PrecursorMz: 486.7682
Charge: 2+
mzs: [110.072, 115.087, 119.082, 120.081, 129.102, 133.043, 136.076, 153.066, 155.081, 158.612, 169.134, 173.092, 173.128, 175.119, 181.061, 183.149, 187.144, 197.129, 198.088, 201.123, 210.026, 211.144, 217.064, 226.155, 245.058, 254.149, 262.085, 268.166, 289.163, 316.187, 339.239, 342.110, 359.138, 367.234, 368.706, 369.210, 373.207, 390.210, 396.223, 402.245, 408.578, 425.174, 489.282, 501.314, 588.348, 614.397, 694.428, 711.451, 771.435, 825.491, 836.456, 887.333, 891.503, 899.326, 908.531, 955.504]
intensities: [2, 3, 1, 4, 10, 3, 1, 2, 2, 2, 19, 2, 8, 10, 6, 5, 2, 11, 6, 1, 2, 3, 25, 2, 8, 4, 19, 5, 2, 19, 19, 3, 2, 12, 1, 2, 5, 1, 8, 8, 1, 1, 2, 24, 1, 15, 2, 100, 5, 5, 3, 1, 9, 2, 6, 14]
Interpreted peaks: 175.119 (y1), 289.163 (y2), 402.245 (y3), 501.314 (y4), 614.397 (y5), 711.451 (y6), 825.491 (y7), 262.085 (b2), 359.138 (b3), 694.428 (y6-NH3), 198.088 (b2-CH4SO), 245.058 (b2-NH3), 342.110 (b3-NH3), 183.149 (int PI-CO), 211.144 (int PI)
Match: M(+15.99)NPIVINR, near certain
Modified residues: oxidation on M1 | Elemental formula: C41H73N13O12S | Explained intensity: 48% | Organism: Escherichia coli | Observed mass: 971.522 Da | Stretches of unproven order: none

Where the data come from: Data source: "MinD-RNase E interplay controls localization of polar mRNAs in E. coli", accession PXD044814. The sample comes from Escherichia coli. Experimental condition: strain: chi1488 (minicell-producing); material: minicells (cell poles); extract: anti-GFP pull-down of MS2-GFP-bound RNA, on-bead tryptic digest. Protease used: trypsin. Spectrometer: Q Exactive Plus. The peak lists were processed by MaxQuant, which moves fragments of known charge to their 1+ m/z.